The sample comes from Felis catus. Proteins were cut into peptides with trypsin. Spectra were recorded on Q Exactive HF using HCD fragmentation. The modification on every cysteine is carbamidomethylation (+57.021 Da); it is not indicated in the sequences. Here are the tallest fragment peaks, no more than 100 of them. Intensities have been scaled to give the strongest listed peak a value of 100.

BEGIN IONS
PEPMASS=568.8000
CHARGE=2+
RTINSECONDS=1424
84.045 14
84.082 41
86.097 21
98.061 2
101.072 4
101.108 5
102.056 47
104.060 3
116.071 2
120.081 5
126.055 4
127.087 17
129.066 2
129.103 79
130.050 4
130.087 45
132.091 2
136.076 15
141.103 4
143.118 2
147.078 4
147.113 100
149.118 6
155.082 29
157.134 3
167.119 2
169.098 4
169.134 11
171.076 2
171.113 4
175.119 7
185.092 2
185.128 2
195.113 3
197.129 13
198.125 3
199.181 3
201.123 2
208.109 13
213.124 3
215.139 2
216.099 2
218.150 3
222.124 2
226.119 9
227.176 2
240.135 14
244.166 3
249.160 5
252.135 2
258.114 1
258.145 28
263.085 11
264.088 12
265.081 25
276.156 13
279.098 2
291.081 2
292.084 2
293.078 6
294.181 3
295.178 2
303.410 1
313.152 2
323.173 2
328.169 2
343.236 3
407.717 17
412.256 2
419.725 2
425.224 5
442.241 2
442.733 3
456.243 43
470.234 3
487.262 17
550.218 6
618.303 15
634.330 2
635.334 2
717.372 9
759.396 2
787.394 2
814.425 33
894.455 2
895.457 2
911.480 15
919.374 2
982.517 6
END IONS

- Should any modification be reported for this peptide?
  Nope.

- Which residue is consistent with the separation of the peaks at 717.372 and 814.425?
  The gap equals 97.053 and corresponds to proline (P), which has a residue mass of 97.053.

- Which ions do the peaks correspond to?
  y(1) +R	175.12
y(4) +PQS	487.26
y(5) +M	618.30
y(6) +V	717.37
y(7) +P	814.43
y(7)++	407.72
y(8) +P	911.48
y(8)++	456.24
y(9) +A	982.52
b(2) +GP	155.08
b(3) +A	226.12
b(4) +P	323.17
y(4)-NH3	470.23
y(8)-NH3	894.46
b(3)-H2O	208.11
a(2)	127.09
a(3)	198.13
a(4)	295.18
PPV internal	294.18
PQS internal	313.15
PVM internal	328.17
PPVM internal	425.22
imm(Q-NH3)	84.05
imm(Q)	101.07
y(8)-NH3 M+1	895.46

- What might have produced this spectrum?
  GPAPPVMPQSR (prob. 99%)

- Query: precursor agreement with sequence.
  m/z (calc) = 568.7977; error = +4.1 ppm.

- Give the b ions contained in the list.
  b2, b3 and b4.